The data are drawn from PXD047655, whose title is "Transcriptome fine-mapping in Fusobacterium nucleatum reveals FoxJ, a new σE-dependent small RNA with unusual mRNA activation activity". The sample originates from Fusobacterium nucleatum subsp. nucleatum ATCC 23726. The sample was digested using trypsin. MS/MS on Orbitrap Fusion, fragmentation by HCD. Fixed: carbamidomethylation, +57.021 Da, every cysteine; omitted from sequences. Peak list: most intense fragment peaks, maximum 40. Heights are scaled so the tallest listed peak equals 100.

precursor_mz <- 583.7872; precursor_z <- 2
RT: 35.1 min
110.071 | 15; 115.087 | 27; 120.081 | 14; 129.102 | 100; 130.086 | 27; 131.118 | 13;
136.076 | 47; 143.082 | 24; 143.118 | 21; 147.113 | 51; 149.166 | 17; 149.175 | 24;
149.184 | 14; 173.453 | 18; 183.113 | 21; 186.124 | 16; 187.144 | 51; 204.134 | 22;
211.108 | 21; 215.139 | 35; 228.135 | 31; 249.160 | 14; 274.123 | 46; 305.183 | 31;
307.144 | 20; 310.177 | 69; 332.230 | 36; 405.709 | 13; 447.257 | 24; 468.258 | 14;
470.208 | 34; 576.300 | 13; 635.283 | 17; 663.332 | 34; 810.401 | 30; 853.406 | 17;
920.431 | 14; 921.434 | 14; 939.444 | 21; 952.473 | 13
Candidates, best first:
* LNEFSEN(deam)GKK (0.99)
Modifications: deamidation on N7
Formula: C50H79N13O19
Intensity explained: 38%
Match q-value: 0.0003
Protein: Glycosyltransferase, group 1 family protein (HMPREF0397_0702, D5RBW7)
Measured neutral mass: 1165.560 Da
Stretches of unproven order: L1-N2, G8-K9
Matched peaks:
110.071 | 15 unassigned; 115.087 | 27 unassigned; 120.081 | 14 imm(F); 129.102 | 100 y1-18; 130.086 | 27 y1-17; 131.118 | 13 unassigned;
136.076 | 47 unassigned; 143.082 | 24 unassigned; 143.118 | 21 unassigned; 147.113 | 51 y1; 149.166 | 17 unassigned; 149.175 | 24 unassigned;
149.184 | 14 unassigned; 173.453 | 18 unassigned; 183.113 | 21 unassigned; 186.124 | 16 unassigned; 187.144 | 51 unassigned; 204.134 | 22 unassigned;
211.108 | 21 b2-17; 215.139 | 35 unassigned; 228.135 | 31 b2; 249.160 | 14 unassigned; 274.123 | 46 unassigned; 305.183 | 31 unassigned;
307.144 | 20 unassigned; 310.177 | 69 unassigned; 332.230 | 36 y3; 405.709 | 13 unassigned; 447.257 | 24 y4; 468.258 | 14 unassigned;
470.208 | 34 unassigned; 576.300 | 13 y5; 635.283 | 17 unassigned; 663.332 | 34 y6; 810.401 | 30 y7; 853.406 | 17 unassigned;
920.431 | 14 unassigned; 921.434 | 14 y8-18; 939.444 | 21 y8; 952.473 | 13 unassigned